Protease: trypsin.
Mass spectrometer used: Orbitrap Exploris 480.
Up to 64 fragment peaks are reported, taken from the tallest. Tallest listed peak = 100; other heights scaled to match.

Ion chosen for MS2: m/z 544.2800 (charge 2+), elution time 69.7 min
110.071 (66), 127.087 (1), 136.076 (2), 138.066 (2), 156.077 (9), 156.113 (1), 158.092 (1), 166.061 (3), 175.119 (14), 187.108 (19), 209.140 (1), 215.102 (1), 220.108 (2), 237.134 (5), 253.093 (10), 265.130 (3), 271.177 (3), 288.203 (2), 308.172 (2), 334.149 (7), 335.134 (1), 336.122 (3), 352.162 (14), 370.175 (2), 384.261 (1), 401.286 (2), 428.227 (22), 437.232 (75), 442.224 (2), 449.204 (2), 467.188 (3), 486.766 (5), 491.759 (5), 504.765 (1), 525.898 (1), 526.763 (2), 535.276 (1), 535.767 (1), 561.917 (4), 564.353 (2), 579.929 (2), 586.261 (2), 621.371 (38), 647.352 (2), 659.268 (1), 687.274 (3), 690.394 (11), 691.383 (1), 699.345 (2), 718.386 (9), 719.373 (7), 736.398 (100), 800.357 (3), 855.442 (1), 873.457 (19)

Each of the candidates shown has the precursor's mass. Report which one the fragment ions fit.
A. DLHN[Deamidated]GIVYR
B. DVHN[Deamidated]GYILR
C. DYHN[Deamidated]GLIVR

B, DVHN[Deamidated]GYILR. Counting the matched b and y ions gives 2 for A, 14 for B and 2 for C.

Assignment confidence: 99%
Labelled peaks:
imm H 110.07
imm Y 136.08
y1-NH3 158.09
y1 175.12
a2 187.11
internal VH-CO 209.14
b2 215.10
internal VH 237.13
internal HN[Deamidated] 253.09
y2-NH3 271.18
y2 288.20
b3-H2O 334.15
b6-H2O++ 335.13
b3 352.16
y3-NH3 384.26
y3 401.29
y7++ 437.23
internal N[Deamidated]GYI 449.20
b4 467.19
y8++ 486.77
precursor-H2O++ 535.28
precursor-NH3++ 535.77
y4 564.35
y5 621.37
b6 687.27
y6-NH3 719.37
y6 736.40
b7 800.36
y7 873.46